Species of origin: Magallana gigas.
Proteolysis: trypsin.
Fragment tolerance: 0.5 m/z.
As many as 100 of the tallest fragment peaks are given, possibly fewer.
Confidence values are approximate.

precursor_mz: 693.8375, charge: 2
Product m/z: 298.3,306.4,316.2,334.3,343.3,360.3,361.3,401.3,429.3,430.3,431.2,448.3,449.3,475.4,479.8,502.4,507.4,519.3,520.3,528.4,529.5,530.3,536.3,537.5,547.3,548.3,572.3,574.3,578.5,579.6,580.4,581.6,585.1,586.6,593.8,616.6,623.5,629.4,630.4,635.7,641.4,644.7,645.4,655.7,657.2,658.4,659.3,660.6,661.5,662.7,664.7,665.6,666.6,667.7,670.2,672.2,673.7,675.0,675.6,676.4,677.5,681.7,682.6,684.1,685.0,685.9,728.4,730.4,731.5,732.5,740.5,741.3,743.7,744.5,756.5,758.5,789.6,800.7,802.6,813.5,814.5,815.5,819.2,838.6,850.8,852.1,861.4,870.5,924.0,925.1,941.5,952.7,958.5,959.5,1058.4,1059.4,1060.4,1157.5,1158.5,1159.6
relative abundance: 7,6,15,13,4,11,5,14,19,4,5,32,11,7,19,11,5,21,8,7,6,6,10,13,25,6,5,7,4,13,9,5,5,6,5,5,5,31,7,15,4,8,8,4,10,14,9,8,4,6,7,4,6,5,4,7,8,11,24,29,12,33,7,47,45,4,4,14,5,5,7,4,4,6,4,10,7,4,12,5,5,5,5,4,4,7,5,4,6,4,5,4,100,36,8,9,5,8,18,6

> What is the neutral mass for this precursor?
Result 1385.660 Da; calc: (m/z − 1.00728) × 2.

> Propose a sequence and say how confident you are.
VTDLPMTPQDNR
Match confidence: near certain, 99%
Not ruled out: none

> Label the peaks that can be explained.
mz,ion
958.5,y8
959.5,y8 iso1
629.4,y5
429.3,b4
479.8,y8^2
316.2,b3
401.3,a4
730.4,y6
758.5,b7
536.3,y9^2
644.7,y11^2
630.4,y5 iso1
298.3,b3-H2O
740.5,b7-H2O
861.4,y7
941.5,y8-NH3
731.5,y6 iso1
430.3,b4 iso1
741.3,b7-H2O iso1